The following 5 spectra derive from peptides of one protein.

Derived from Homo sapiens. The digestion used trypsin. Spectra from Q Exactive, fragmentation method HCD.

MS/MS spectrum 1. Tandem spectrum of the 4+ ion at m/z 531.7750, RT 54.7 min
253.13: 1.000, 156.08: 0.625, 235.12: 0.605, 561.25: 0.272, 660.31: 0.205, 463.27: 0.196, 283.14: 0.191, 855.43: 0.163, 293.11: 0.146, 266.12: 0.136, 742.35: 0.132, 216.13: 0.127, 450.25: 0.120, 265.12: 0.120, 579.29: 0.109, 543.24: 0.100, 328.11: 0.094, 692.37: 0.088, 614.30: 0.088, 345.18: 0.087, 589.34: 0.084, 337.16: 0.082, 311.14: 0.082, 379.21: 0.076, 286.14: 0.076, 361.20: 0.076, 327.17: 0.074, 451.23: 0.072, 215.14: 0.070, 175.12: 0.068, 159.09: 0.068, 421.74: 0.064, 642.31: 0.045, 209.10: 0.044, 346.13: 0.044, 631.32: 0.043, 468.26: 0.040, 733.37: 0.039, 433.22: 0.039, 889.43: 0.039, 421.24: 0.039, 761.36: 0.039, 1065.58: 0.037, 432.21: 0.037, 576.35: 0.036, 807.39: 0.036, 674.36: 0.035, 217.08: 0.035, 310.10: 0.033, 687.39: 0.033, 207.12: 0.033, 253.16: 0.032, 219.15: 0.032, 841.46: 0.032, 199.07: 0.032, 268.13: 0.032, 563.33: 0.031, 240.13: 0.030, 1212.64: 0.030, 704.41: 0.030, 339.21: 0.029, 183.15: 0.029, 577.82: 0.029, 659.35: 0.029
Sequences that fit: {"SKESEVFYELAHQLPLPH": "99%"}
Interpreted peaks: 156.08 [y1], 199.07 [int. ES-H2O], 209.10 [int. AH], 216.13 [b2], 217.08 [int. ES], 235.12 [y2-H2O], 253.13 [y2], 265.12 [int. YE-CO], 266.12 [int. HQ], 283.14 [int. FY-CO], 293.11 [int. YE], 311.14 [int. FY], 327.17 [b3-H2O], 328.11 [int. ESE-H2O], 337.16 [int. AHQ], 339.21 [int. QLP], 345.18 [b3], 346.13 [int. ESE], 379.21 [int. HQL], 421.24 [y7++], 432.21 [b4], 450.25 [int. LAHQ], 451.23 [int. ELAH], 463.27 [y4], 543.24 [b5-H2O], 561.25 [b5], 576.35 [y5], 577.82 [y10++], 642.31 [b11++], 659.35 [y11++], 660.31 [b6], 687.39 [y6-NH3], 704.41 [y6], 807.39 [b7], 841.46 [y7]

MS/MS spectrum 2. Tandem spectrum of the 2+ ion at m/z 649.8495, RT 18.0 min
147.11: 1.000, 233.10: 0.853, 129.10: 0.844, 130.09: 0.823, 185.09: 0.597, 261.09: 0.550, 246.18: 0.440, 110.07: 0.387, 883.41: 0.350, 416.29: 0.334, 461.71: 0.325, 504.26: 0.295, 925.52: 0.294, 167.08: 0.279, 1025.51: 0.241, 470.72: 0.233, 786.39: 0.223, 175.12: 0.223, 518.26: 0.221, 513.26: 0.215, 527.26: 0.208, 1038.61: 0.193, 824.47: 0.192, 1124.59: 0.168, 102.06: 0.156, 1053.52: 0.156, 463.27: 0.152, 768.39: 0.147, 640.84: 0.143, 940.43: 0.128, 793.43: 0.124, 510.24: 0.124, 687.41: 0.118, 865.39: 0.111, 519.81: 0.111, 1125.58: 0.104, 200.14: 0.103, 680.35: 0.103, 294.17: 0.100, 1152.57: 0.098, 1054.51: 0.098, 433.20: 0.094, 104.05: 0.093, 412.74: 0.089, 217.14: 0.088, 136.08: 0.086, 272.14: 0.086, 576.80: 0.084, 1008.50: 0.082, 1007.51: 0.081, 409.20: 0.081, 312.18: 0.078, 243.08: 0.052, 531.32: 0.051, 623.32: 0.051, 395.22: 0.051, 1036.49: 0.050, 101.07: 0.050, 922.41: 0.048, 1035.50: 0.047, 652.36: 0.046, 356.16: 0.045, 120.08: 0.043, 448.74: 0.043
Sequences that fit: {"EMLTHRN[Deamidated]GLVK": "99%"}
Interpreted peaks: 102.06 [a1], 104.05 [Imm-M], 110.07 [Imm-H], 129.10 [y1-H2O], 130.09 [y1-NH3], 147.11 [y1], 233.10 [a2], 243.08 [b2-H2O], 246.18 [y2], 261.09 [b2], 272.14 [int. RN[Deamidated]], 294.17 [int. HR], 356.16 [b3-H2O], 395.22 [int. THR], 409.20 [int. HRN[Deamidated]], 412.74 [y7++], 416.29 [y4], 433.20 [b7-H2O++], 461.71 [b8-H2O++], 463.27 [y8++], 470.72 [b8++], 510.24 [int. THRN[Deamidated]], 518.26 [b9-H2O++], 519.81 [y9++], 527.26 [b9++], 531.32 [y5], 576.80 [b10++], 640.84 [prec-H2O++], 687.41 [y6], 768.39 [b6], 824.47 [y7], 865.39 [b7-H2O], 883.41 [b7], 922.41 [b8-H2O], 925.52 [y8], 940.43 [b8], 1025.51 [a9], 1035.50 [b9-H2O], 1036.49 [b9-NH3], 1038.61 [y9], 1053.52 [b9], 1124.59 [a10], 1152.57 [b10]

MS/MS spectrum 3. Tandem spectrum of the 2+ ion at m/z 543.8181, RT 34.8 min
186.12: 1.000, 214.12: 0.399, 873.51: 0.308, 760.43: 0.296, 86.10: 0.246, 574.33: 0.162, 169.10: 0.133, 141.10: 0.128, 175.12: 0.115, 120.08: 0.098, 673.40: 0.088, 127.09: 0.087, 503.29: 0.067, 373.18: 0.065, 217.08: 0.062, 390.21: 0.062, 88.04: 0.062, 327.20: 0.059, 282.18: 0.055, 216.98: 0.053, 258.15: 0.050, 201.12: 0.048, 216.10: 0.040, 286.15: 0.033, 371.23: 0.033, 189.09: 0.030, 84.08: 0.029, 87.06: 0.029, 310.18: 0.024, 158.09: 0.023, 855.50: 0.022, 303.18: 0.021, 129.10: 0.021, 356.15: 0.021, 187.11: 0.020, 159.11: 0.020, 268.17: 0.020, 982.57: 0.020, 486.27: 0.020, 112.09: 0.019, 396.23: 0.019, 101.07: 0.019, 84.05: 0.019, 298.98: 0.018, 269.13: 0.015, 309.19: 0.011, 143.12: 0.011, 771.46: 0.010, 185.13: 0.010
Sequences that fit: {"NVLSVALSQR": "99%"}
Interpreted peaks: 84.05 [Imm-Q-NH3], 86.10 [Imm-L/I], 87.06 [a1], 101.07 [Imm-Q], 112.09 [Imm-R-NH3], 158.09 [y1-NH3], 159.11 [int. SV-CO], 169.10 [int. SV-H2O], 175.12 [y1], 185.13 [int. AL], 186.12 [a2], 187.11 [int. SV], 201.12 [int. LS], 214.12 [b2], 216.10 [int. SQ], 258.15 [int. SVA], 286.15 [y2-NH3], 303.18 [y2], 309.19 [b3-H2O], 310.18 [b3-NH3], 327.20 [b3], 371.23 [int. LSVA], 373.18 [y3-NH3], 390.21 [y3], 396.23 [b4-H2O], 486.27 [y4-NH3], 503.29 [y4], 574.33 [y5], 673.40 [y6], 760.43 [y7], 855.50 [y8-H2O], 873.51 [y8]

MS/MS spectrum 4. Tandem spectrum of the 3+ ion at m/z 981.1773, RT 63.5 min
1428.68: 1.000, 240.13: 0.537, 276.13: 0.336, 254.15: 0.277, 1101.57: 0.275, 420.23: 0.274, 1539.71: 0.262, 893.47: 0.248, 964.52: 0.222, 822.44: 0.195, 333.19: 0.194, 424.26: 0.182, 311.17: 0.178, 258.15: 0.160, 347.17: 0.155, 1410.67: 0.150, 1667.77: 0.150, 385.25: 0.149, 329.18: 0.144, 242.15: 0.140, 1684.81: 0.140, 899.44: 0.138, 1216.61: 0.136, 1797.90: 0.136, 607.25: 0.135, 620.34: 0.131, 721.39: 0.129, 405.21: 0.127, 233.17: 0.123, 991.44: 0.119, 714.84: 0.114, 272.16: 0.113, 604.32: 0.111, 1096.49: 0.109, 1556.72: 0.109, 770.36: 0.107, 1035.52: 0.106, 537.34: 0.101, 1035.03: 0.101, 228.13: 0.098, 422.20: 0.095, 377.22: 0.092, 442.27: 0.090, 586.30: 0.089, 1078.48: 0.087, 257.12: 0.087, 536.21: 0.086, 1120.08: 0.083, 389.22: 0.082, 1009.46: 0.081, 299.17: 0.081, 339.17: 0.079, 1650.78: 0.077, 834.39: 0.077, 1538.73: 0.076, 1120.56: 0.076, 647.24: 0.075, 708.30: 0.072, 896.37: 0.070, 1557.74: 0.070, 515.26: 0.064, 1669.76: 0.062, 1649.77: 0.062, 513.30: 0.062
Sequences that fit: {"GSLFQAVGIGTLLQQPDDHAATTSLSWK": "99%"}
Interpreted peaks: 228.13 [int. AVG], 240.13 [b3-H2O], 242.15 [int. LQ], 254.15 [int. IGT-H2O], 257.12 [int. QQ], 258.15 [b3], 272.16 [int. IGT], 276.13 [int. FQ], 299.17 [int. QAV], 329.18 [int. GIGT], 333.19 [y2], 347.17 [int. FQA], 377.22 [a4], 385.25 [int. IGTL], 389.22 [int. LFQ], 405.21 [b4], 420.23 [y3], 515.26 [b5-H2O], 536.21 [int. PDDHA], 586.30 [b6-H2O], 604.32 [b6], 607.25 [int. PDDHAA], 620.34 [y5], 714.84 [y13++], 721.39 [y6], 770.36 [y14-NH3++], 822.44 [y7], 834.39 [y15-NH3++], 893.47 [y8], 899.44 [y16++], 964.52 [y9], 1035.03 [y19++], 1101.57 [y10], 1120.08 [y21++], 1216.61 [y11], 1410.67 [y13-H2O], 1428.68 [y13], 1538.73 [y14-H2O], 1539.71 [y14-NH3], 1556.72 [y14], 1667.77 [y15-NH3], 1684.81 [y15], 1797.90 [y16]

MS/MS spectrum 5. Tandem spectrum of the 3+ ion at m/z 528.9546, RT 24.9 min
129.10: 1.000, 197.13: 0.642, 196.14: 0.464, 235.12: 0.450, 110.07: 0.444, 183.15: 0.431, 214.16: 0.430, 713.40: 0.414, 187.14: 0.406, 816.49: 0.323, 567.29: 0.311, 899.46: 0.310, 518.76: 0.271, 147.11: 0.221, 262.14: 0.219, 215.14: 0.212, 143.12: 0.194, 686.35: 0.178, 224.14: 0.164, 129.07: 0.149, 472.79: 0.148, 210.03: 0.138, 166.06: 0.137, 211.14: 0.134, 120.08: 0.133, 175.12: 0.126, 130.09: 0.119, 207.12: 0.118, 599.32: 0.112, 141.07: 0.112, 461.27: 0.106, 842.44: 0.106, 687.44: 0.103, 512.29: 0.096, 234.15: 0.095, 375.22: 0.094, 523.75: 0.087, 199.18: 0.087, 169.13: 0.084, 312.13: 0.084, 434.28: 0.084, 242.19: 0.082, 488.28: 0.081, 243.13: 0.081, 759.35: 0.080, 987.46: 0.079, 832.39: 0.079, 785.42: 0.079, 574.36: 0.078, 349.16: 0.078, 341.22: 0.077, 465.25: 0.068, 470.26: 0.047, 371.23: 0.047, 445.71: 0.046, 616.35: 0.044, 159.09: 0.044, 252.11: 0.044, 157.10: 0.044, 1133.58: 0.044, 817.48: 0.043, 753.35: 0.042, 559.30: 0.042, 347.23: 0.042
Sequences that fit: {"QLPLPHNVSSHLDK": "99%"}
Interpreted peaks: 110.07 [Imm-H], 129.10 [y1-H2O], 130.09 [y1-NH3], 147.11 [y1], 214.16 [a2], 224.14 [b2-H2O], 262.14 [y2], 312.13 [int. SSH], 349.16 [int. PHN], 375.22 [y3], 434.28 [b4-H2O], 512.29 [y4], 518.76 [y9++], 559.30 [int. PLPHN], 567.29 [y10++], 599.32 [y5], 686.35 [y6], 785.42 [y7], 899.46 [y8], 1133.58 [y10]

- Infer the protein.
  Hypoxia-inducible factor 1-alpha (HIF1A, Q16665).

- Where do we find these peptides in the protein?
  SKESEVFYELAHQLPLPH (31-48), QLPLPHNVSSHLDK (43-56), EMLTHRNGLVK (146-156), NVLSVALSQR (689-698), GSLFQAVGIGTLLQQPDDHAATTSLSWK (726-753).

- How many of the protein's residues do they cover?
  The protein has 826 residues and they cover 75 of them (9%).